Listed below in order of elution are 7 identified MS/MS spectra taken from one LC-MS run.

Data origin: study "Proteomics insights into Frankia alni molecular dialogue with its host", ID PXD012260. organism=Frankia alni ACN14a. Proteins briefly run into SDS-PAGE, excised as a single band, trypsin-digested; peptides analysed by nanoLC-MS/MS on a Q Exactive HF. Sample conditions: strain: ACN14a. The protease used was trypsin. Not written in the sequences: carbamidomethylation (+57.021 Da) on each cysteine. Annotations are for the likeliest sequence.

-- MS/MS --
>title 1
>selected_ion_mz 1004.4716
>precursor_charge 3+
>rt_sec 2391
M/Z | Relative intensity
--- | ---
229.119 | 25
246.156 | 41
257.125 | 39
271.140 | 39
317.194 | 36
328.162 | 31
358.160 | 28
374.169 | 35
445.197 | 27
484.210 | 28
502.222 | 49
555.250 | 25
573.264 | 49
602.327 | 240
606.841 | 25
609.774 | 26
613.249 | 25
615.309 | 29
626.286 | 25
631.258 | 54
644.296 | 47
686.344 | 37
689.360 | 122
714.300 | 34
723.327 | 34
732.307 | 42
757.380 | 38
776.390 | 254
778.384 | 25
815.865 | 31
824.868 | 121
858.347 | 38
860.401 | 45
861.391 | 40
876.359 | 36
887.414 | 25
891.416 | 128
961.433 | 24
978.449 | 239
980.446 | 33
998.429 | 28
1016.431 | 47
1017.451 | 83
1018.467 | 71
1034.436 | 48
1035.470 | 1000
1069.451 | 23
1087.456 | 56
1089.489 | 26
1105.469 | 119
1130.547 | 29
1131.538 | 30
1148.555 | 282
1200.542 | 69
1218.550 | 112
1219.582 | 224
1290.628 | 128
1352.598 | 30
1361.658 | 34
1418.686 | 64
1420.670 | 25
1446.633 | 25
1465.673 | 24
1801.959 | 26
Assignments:
mz,ion
246.156,y2
317.194,y3
602.327,y6
689.360,y7
776.390,y8
891.416,y9
978.449,y10
1035.470,y11
1148.555,y12
1219.582,y13
1290.628,y14
1361.658,y15
1418.686,y16
229.119,b2
358.160,b3
445.197,b4
631.258,b6
732.307,b7
876.359,b9
1034.436,b11
1105.469,b12
1218.550,b13
961.433,y10-NH3
1017.451,y11-H2O
1130.547,y12-H2O
1131.538,y12-NH3
887.414,y20-H2O^2+
484.210,b5-H2O
613.249,b6-H2O
714.300,b7-H2O
858.347,b9-H2O
1087.456,b12-H2O
1200.542,b13-H2O
257.125,int(AQG)
271.140,int(GAAA)
328.162,int(AQGA)
374.169,int(SSAQ)
Peptide call: LDESGETGSSAAISSAQGAAAIGSDSSPSTAAR with an M+2 precursor
Estimated confidence: confident
Matched intensity: 79%; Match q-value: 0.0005; Residues whose order the peaks leave open: L1-D2, G5-E6, G8-S9, S10-A11, S14-Q17, P28-T30, A32-R33

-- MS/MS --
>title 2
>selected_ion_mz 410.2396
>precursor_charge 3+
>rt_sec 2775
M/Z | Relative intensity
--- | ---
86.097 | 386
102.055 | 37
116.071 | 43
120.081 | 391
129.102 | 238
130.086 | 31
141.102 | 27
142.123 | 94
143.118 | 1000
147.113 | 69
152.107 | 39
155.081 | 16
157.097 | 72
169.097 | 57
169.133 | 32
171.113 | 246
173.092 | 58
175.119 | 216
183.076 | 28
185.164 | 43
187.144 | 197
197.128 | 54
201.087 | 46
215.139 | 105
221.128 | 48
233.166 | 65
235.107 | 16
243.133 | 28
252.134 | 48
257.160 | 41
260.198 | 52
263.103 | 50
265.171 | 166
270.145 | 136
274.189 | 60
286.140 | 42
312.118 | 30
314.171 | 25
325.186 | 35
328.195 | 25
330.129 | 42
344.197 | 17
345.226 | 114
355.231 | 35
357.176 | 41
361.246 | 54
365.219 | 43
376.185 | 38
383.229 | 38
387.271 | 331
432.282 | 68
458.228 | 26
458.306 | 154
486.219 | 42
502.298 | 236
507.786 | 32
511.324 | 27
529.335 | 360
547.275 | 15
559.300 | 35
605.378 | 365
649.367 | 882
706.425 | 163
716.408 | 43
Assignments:
mz,ion
147.113,y1
260.198,y2
361.246,y3
432.282,y4
529.335,y5
265.171,y5^2+
157.097,b2
286.140,b3
357.176,b4
486.219,b5
130.086,y1-NH3
511.324,y5-H2O
129.102,a2
458.228,a5
252.134,int(PAT-H2O)
270.145,int(PAT)
312.118,int(EAE-H2O)
314.171,int(AEL)
330.129,int(EAE)
383.229,int(PATL)
86.097,imm(L/I)
102.055,imm(E)
Peptide call: GVEAELVPATLK with an M+2 precursor
Estimated confidence: confident
Matched intensity: 27%; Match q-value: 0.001; Residues whose order the peaks leave open: G1-V2, L6-V7

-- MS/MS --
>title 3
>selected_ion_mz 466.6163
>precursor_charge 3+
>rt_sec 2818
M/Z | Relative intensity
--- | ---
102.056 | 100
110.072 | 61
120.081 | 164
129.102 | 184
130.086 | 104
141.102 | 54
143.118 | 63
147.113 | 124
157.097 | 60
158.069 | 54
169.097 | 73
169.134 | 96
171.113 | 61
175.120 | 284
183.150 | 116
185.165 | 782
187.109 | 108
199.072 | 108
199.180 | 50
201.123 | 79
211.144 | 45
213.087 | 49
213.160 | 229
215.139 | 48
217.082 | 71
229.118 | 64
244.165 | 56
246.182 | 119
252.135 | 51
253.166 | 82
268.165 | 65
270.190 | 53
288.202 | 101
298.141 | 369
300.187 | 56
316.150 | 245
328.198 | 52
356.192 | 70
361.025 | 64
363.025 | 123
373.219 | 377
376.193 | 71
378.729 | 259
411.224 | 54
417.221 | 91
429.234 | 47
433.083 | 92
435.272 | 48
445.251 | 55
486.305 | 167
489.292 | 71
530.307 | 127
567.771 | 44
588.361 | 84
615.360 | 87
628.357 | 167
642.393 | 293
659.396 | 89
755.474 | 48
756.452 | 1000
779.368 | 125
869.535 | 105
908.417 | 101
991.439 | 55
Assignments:
mz,ion
147.113,y1
489.292,y3
588.361,y4
659.396,y5
756.452,y6
378.729,y6^2+
869.535,y7
435.272,y7^2+
213.160,b2
429.234,b4
129.102,y1-H2O
130.086,y1-NH3
411.224,b4-H2O
185.165,a2
268.165,int(PAV)
298.141,int(VES-H2O)
316.150,int(VES)
102.056,imm(E)
Peptide call: LVESVIPAVWRK with an M+1 precursor
Estimated confidence: confident
Matched intensity: 47%; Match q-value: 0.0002; Residues whose order the peaks leave open: L1-V2, E3-S4, W10-R11

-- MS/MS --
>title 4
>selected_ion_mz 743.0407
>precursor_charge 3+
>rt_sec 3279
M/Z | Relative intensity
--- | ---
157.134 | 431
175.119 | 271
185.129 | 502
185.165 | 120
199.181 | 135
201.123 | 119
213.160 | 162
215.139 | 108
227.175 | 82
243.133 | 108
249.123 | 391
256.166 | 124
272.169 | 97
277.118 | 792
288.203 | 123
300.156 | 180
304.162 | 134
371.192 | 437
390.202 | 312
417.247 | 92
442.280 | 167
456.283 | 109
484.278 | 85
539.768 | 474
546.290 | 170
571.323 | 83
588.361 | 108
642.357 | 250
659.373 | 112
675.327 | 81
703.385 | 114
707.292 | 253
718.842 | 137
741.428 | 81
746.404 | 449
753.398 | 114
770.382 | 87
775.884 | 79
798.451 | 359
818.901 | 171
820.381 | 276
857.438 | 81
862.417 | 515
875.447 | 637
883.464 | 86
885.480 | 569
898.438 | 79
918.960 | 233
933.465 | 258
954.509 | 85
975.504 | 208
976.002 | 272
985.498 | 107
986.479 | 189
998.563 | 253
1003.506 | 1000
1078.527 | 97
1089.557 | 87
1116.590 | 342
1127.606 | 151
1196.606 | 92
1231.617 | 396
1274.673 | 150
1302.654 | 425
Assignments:
mz,ion
175.119,y1
588.361,y5
703.385,y6
1078.527,y9
539.768,y9^2+
675.327,y12^2+
718.842,y13^2+
818.901,y15^2+
862.417,y16^2+
918.960,y17^2+
975.504,y18^2+
277.118,b2
390.202,b3
898.438,y8-NH3
249.123,a2
976.002,y18^2+ M+1
Peptide call: FELLSSLSGVDYPDDVTGRR with an M+1 precursor
Estimated confidence: confident
Matched intensity: 29%; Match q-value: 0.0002; Residues whose order the peaks leave open: F1-E2, S6-L7, G9-D11, Y12-D14, V16-R19

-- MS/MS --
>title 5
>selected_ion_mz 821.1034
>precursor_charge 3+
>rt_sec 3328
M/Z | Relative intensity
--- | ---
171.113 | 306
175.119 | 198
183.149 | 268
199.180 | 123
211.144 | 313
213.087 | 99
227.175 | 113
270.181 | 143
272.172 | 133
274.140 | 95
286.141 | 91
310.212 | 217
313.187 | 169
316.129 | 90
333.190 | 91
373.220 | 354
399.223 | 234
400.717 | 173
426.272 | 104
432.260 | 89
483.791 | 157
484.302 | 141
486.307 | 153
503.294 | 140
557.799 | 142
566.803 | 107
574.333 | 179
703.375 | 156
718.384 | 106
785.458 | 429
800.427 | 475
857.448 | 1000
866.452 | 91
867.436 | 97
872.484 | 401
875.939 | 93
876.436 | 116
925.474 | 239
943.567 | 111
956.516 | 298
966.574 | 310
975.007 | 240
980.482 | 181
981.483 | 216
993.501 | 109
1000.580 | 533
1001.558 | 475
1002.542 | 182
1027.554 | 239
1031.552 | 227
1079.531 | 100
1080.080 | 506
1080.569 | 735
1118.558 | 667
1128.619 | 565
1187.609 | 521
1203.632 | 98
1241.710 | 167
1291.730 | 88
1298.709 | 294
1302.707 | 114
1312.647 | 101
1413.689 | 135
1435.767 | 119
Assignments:
mz,ion
175.119,y1
333.190,y3
432.260,y4
503.294,y5
574.333,y6
703.375,y7
800.427,y8
400.717,y8^2+
857.448,y9
956.516,y10
1027.554,y11
1298.709,y14
1435.767,y15
718.384,y15^2+
875.939,y18^2+
925.474,y19^2+
975.007,y20^2+
1031.552,y21^2+
1080.080,y22^2+
171.113,b2
286.141,int(VDA)
310.212,int(PLV)
876.436,y18^2+ M+1
Peptide call: LGMPLVVDAEHGLTAVGPEAAVTGR with an M+1 precursor
Estimated confidence: confident
Matched intensity: 37%; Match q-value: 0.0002; Residues whose order the peaks leave open: L1-G2, D8-E10, G12-T14, T23-G24

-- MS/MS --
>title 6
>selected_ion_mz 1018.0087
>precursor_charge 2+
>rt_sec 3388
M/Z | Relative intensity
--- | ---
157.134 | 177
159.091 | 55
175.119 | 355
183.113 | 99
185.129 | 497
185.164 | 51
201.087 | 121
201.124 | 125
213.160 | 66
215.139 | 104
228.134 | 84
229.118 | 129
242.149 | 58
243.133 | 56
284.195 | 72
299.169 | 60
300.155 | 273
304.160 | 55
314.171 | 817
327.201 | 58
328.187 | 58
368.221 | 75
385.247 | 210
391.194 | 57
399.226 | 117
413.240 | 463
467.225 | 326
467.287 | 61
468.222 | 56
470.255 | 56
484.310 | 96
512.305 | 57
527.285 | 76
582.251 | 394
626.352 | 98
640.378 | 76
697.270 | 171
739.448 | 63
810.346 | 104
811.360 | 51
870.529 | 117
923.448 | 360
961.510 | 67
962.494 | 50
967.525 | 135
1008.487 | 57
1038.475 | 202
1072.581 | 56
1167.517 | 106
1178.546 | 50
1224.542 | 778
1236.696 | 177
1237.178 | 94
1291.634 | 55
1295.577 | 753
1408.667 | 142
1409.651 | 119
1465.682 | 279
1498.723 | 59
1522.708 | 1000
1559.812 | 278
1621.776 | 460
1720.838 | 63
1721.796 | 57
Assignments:
mz,ion
175.119,y1
304.160,y2
467.225,y3
582.251,y4
923.448,y7
1038.475,y8
1167.517,y9
1224.542,y10
1295.577,y11
1408.667,y12
1465.682,y13
1522.708,y14
1621.776,y15
1720.838,y16
185.129,b2
314.171,b3
413.240,b4
512.305,b5
626.352,b7
157.134,a2
385.247,a4
484.310,a5
201.087,int(AE)
201.124,int(EV-CO)
228.134,int(GGL)
229.118,int(EV)
242.149,int(GLA)
300.155,int(AEV)
327.201,int(VGGL)
328.187,int(EVV)
399.226,int(AEVV)
Peptide call: LAEVVGGLAGEDLLDDYER with an M+1 precursor
Estimated confidence: confident
Matched intensity: 76%; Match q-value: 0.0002; Residues whose order the peaks leave open: L1-A2, L13-D15

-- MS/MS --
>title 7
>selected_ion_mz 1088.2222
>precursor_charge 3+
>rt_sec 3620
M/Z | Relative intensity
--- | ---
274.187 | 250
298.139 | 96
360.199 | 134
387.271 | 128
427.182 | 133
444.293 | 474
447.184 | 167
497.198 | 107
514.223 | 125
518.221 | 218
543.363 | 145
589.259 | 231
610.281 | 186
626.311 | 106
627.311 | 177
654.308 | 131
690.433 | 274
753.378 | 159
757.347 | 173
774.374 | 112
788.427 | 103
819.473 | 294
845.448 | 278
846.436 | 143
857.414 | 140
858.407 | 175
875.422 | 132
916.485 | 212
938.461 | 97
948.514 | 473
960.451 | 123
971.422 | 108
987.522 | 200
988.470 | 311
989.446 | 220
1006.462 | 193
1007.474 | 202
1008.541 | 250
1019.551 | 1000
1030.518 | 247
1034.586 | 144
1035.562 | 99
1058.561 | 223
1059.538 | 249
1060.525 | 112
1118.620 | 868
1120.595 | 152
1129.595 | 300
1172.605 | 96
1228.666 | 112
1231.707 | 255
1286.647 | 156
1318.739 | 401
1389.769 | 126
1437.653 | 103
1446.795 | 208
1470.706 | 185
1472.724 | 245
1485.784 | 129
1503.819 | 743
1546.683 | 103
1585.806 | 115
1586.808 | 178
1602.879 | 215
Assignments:
mz,ion
274.187,y2
387.271,y3
444.293,y4
543.363,y5
690.433,y6
819.473,y7
948.514,y8
1019.551,y9
1118.620,y10
1231.707,y11
1318.739,y12
1389.769,y13
1446.795,y14
1503.819,y15
1602.879,y16
514.223,b6
627.311,b7
774.374,b8
875.422,b9
1006.462,b10
1546.683,b16
1586.808,y32-H2O^2+
497.198,b6-NH3
610.281,b7-NH3
757.347,b8-NH3
857.414,b9-H2O
858.407,b9-NH3
989.446,b10-NH3
427.182,int(PDVD)
1007.474,b10 M+1
Peptide call: AANAGELFTMPDVDGGLVGGASLVAEEFVGIVR with an M+1 precursor
Estimated confidence: confident
Matched intensity: 59%; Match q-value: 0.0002; Residues whose order the peaks leave open: A1-E6, P11-G16, V32-R33